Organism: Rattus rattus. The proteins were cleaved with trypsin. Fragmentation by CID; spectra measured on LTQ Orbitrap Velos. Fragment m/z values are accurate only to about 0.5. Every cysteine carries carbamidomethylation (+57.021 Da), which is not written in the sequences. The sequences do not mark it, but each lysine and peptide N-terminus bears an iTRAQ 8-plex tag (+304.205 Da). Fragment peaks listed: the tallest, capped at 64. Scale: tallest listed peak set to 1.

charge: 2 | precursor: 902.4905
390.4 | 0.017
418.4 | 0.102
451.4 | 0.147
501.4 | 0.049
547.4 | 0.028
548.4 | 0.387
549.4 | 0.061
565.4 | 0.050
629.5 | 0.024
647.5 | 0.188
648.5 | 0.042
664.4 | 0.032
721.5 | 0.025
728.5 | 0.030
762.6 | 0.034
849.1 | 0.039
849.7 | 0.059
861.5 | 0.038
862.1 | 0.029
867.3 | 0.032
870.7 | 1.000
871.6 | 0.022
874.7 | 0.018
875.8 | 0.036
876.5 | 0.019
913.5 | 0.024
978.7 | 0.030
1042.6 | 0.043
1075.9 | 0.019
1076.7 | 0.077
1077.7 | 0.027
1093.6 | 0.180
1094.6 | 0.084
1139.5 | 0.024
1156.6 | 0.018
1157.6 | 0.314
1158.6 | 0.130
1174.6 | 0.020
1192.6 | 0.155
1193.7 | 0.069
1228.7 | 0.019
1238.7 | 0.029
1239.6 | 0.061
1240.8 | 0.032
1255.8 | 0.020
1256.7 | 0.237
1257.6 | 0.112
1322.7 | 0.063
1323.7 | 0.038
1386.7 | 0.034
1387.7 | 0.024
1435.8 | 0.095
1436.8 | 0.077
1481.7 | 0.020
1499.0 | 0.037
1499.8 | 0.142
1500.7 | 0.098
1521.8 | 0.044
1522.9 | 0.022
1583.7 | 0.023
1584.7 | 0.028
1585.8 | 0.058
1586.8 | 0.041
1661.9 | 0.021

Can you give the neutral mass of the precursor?
1802.966 Da [(m/z − 1.00728) × 2].

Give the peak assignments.
| m/z | ion |
|---|---|
| 548.4 | y2 |
| 1157.6 | b7 |
| 1256.7 | b8 |
| 647.5 | y3 |
| 451.4 | y1 |
| 1158.6 | b7 iso1 |
| 1257.6 | b8 iso1 |
| 418.4 | b1 |
| 1076.7 | y7 |
| 549.4 | y2 iso1 |
| 565.4 | b2 |
| 1042.6 | b6 |
| 648.5 | y3 iso1 |
| 762.6 | y4 |
| 1386.7 | y9 |
| 728.5 | b3 |
| 1238.7 | b8-H2O |
| 547.4 | b2-H2O |
| 1077.7 | y7 iso1 |
| 913.5 | b5 |
| 629.5 | y3-H2O |
| 1387.7 | y9 iso1 |
| 1139.5 | b7-H2O |
| 1228.7 | a8 |
| 390.4 | a1 |

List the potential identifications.
LM[Oxidation]YGQEDVPK
How sure: very high, 99%
Next best: none close

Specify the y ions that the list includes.
y1, y2, y3, y4, y7 and y9.

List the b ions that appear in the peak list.
b1, b2, b3, b5, b6, b7 and b8.

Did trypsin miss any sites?
No missed sites.

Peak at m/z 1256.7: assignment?
m/z 1256.7 is due to b8, that is, the first 8 residues (LMYGQEDV), charge 1+.